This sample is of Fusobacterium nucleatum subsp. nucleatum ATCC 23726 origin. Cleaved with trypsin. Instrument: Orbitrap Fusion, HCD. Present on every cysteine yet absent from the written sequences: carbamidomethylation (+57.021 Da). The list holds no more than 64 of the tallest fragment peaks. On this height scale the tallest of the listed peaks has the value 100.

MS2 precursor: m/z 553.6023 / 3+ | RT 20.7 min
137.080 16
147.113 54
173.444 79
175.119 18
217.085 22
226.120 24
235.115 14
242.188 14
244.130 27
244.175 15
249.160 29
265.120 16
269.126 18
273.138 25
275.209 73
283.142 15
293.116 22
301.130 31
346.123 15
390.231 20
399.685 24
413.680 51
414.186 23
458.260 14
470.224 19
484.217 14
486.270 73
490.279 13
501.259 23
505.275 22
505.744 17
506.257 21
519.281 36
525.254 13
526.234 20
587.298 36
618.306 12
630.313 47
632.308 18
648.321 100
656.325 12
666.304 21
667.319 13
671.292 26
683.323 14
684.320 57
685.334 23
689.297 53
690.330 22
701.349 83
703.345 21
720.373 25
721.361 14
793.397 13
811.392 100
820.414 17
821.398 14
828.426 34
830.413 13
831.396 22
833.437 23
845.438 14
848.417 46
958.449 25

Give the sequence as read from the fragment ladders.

With a charge of 3+, the precursor at m/z 553.6023 amounts to 1657.785 Da as a neutral molecule.

Take water plus a proton (19.018) as the start and read the y series from the C-terminus:
y1 147.113: +128.095 = K
y2 275.209: +128.096 = K
y3 390.231: +115.022 = D
y4 519.281: +129.050 = E
y5 648.321: +129.040 = E
y6 811.392: +163.071 = Y
y7 958.449: +147.057 = F
From the end of the y ladder to the whole peptide (MH+): 700.34 = a gap of unknown composition

From a start of one proton (1.007), the b ions read from the N-terminal end:
b2 242.188: +241.181 = maybe K + L/I; order not shown
b4 458.260: +216.072 = maybe D + T, or E + S; order not shown
b5 587.298: +129.038 = E
b6 701.349: +114.051 = N
b7 848.417: +147.068 = F

So far the sequence reads <gap 241.181><gap 216.072>ENFYEEDKK, with masses in place of the unread parts.

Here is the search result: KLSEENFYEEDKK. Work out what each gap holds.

KL accounts for the 241.181 gap (calc. 241.179).
SE accounts for the 216.072 gap (calc. 216.075).
Calculated mass 1657.784 Da; observed 1657.785 Da.

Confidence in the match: 99%
What each peak is: 147.113: y1, 275.209: y2, 390.231: y3, 519.281: y4, 648.321: y5, 811.392: y6, 958.449: y7, 242.188: b2, 458.260: b4, 587.298: b5, 701.349: b6, 848.417: b7, 501.259: y4-H2O, 630.313: y5-H2O, 683.323: b6-H2O, 684.320: b6-NH3, 830.413: b7-H2O, 831.396: b7-NH3, 244.130: internal DK, 265.120: internal YE-CO, 293.116: internal YE, 346.123: internal SEE